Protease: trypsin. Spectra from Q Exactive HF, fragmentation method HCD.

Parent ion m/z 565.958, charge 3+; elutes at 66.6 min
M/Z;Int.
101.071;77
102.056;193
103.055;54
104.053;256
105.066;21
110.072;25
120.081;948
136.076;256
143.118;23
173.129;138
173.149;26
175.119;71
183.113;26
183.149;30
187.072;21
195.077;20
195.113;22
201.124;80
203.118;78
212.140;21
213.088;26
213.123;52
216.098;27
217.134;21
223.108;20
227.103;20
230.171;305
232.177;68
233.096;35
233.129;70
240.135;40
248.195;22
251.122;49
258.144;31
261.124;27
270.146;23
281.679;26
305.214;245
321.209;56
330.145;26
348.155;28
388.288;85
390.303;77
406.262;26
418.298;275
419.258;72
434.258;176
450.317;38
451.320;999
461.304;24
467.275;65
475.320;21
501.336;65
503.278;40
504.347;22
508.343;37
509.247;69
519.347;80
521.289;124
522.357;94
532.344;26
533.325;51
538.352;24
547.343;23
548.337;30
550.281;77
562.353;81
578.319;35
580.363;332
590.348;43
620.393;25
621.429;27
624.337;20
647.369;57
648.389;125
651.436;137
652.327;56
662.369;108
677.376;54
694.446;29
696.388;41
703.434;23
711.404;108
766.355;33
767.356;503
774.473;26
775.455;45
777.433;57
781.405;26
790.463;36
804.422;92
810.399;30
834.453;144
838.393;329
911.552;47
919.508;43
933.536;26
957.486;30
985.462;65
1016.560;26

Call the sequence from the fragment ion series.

The precursor ion (m/z 565.958, charge 3+) has a neutral mass of 1694.852 Da.

Stepping through the y ions from the C-terminus, beginning from water plus a proton (19.018):
y1 451.320: +432.302 = K(+304.21)
y2 580.363: +129.043 = E
y3 711.404: +131.041 = M
Intact peptide (MH+) less the final y ion: 984.46 = an open gap

Stepping through the b ions from the N-terminus, beginning from a proton (1.007):
b1 434.258: +433.251 = E with the terminal +304.21
b2 521.289: +87.031 = S
b3 652.327: +131.038 = M
b4 767.356: +115.029 = D
b5 838.393: +71.037 = A
b6 985.462: +147.069 = F
Between the last b ion and the whole peptide (MH+ - H2O): 692.39 = an open gap

[TMTpro]-ESMDAFMEK[TMTpro] matches; calculated mass 1694.850 Da.

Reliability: 99%
Annotated peaks: 102.06 (imm(E)); 104.05 (imm(M)); 120.08 (imm(F)); 187.07 (internal-DA); 281.68 (y2-H2O^2+); 305.21 (tag ion); 406.26 (a1); 434.26 (b1); 451.32 (y1); 503.28 (b2-H2O); 521.29 (b2); 562.35 (y2-H2O); 580.36 (y2); 624.34 (a3); 652.33 (b3); 711.40 (y3); 767.36 (b4); 810.40 (a5); 838.39 (b5); 985.46 (b6)